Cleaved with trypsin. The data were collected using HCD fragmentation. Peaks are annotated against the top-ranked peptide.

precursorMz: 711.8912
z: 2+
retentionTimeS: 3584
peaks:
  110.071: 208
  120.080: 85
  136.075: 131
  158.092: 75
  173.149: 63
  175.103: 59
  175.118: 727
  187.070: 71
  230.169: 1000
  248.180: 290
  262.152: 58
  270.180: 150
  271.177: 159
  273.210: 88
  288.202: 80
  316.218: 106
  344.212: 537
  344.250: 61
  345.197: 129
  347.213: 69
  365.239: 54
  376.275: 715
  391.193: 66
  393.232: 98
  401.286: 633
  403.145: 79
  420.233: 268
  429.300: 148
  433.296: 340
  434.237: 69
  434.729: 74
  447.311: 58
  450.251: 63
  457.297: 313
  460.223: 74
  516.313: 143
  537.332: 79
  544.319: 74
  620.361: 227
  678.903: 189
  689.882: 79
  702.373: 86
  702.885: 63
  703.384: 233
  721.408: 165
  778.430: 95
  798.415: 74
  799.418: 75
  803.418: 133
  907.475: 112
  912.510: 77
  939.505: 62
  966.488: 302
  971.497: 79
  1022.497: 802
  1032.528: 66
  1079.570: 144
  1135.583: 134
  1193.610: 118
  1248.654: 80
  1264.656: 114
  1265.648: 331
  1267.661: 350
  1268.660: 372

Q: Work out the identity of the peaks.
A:
136.075,imm Y
158.092,y_1-NH3+
175.118,y_1+
187.070,internal GE
230.169,tag ion
271.177,y_2-NH3+
288.202,y_2+
316.218,a_1+
344.212,b_1+
401.286,y_3+
403.145,internal TGED
429.300,a_2+
457.297,b_2+
516.313,y_4+
620.361,b_3+
702.373,y_6+
702.885,precursor-H2O++
703.384,precursor-NH3++
721.408,b_4+
778.430,b_5+
803.418,y_7+
907.475,b_6+
966.488,y_8+
1022.497,b_7+
1079.570,y_9+
1135.583,b_8+
1248.654,b_9+

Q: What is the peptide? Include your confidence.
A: (tmt)-NIYTGEDILR 99%